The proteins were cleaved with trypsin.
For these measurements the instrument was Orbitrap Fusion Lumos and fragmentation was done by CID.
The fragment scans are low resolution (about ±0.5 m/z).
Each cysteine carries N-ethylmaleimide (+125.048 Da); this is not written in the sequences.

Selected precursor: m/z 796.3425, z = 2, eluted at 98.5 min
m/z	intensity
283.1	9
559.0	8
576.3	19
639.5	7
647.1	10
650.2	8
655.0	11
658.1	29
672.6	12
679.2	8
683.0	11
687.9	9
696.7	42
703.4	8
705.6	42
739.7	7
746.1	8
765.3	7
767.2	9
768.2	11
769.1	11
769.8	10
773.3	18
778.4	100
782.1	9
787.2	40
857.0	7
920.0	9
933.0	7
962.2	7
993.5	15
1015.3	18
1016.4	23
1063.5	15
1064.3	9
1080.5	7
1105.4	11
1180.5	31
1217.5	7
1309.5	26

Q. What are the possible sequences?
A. NDPHLCDFIETY 99%

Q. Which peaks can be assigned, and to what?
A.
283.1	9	y2
559.0	8	?
576.3	19	?
639.5	7	?
647.1	10	?
650.2	8	?
655.0	11	?
658.1	29	?
672.6	12	?
679.2	8	?
683.0	11	?
687.9	9	?
696.7	42	?
703.4	8	?
705.6	42	b11(2+)
739.7	7	y11(2+)
746.1	8	?
765.3	7	?
767.2	9	?
768.2	11	?
769.1	11	?
769.8	10	?
773.3	18	?
778.4	100	?
782.1	9	?
787.2	40	?
857.0	7	?
920.0	9	?
933.0	7	?
962.2	7	?
993.5	15	?
1015.3	18	y7
1016.4	23	?
1063.5	15	?
1064.3	9	?
1080.5	7	?
1105.4	11	?
1180.5	31	b9
1217.5	7	?
1309.5	26	b10

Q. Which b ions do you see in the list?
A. b9, b10 and b11.

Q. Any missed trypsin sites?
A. Missed sites: 0.

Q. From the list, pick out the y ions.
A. y2, y7 and y11.

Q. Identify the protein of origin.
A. Ferritin heavy chain (Fth1, P09528), residues 126 to 137.